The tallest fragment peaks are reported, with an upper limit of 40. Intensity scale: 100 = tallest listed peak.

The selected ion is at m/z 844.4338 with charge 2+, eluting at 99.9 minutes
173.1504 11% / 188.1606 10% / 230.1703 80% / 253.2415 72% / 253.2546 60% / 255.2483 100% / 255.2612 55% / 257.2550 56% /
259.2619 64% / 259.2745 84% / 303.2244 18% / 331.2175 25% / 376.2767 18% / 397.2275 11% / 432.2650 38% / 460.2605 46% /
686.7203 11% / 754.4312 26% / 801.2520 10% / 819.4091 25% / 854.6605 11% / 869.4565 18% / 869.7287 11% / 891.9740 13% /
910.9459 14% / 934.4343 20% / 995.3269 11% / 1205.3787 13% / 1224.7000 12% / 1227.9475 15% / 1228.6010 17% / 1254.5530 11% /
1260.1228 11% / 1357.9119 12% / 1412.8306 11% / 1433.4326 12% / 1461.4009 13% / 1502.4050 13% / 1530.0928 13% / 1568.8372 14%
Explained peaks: tag ion = 230.17; a1 = 303.22; b1 = 331.22; y1 = 376.28; a2 = 432.27; b2 = 460.26; y4 = 754.43; b5 = 819.41; y5 = 869.46; b6 = 934.43; y8 = 1228.60
Suggested sequence: (+229.16)-TEPFDN(+0.98)SQYK(+229.16) - 99%
Modified residues: a TMT 6/10/11-plex tag on the N-terminus, deamidation on N6 and a TMT 6/10/11-plex tag on K10
Calculated mass: 1686.8507 Da
Precursor mass error: +1.4 ppm
Cleavages seen: 5 of 9
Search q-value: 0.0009
Source protein: NADH dehydrogenase [ubiquinone] flavoprotein 3, mitochondrial (MGAL_10B008343, A0A8B6FFH0)
Position in protein: 53-62
Protein's organism: Mytilus galloprovincialis

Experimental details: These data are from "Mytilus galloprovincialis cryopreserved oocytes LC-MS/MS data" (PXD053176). Source organism: Mytilus galloprovincialis. Recorded for this sample: material: oocytes; multiplexed conditions: seawater control, DMSO 1.5 M, ethylene glycol 1.5 M, each cryoprotectant with flash freezing or monitored slow freezing; fraction: 2. Proteolysis: trypsin. The mass spectrometer was LTQ Orbitrap Elite.